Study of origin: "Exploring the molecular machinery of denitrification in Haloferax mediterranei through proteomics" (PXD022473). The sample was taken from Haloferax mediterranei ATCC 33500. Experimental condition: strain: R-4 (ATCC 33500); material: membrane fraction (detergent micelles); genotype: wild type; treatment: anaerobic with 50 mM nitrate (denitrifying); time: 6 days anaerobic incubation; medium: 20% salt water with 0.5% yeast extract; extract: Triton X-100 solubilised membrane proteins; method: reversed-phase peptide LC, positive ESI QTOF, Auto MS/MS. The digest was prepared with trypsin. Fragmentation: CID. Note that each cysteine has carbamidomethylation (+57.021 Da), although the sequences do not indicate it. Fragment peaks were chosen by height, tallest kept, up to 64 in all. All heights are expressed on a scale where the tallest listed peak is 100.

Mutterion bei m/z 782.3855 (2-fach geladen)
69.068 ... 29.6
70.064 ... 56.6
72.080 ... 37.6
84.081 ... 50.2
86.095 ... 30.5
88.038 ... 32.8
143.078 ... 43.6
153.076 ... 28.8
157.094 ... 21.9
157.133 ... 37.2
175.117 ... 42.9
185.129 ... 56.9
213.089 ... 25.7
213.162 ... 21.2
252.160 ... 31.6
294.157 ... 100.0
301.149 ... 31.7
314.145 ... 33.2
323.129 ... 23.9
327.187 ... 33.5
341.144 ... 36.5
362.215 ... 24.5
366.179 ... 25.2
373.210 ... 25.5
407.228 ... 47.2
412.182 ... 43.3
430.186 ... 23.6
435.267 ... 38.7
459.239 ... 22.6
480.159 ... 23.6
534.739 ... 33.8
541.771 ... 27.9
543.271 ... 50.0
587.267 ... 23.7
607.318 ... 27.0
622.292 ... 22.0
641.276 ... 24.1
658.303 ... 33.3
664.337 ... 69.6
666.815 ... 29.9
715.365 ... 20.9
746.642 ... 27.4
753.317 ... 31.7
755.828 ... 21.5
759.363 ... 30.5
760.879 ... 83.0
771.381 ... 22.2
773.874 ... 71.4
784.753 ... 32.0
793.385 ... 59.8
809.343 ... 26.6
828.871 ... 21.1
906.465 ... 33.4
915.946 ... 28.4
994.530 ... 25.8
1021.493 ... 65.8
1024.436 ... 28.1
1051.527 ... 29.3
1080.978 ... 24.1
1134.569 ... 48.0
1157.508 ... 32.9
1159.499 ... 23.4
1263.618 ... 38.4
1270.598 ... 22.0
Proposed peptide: AAASELDLEGGDFIR
Certainty: high, 99%
Labelled peaks: 175.117 -> y1 +R | 435.267 -> y3 +FI | 607.318 -> y5 +GD | 664.337 -> y6 +G | 793.385 -> y7 +E | 906.465 -> y8 +L | 1021.493 -> y9 +D | 1134.569 -> y10 +L | 1263.618 -> y11 +E | 143.078 -> b2 +AA | 301.149 -> b4 +AS | 430.186 -> b5 +E | 543.271 -> b6 +L | 658.303 -> b7 +D | 771.381 -> b8 +L | 666.815 -> y12-H2O^2 | 412.182 -> b5-H2O | 773.874 -> precursor-NH3^2 | 86.095 -> L/I immonium | 88.038 -> D immonium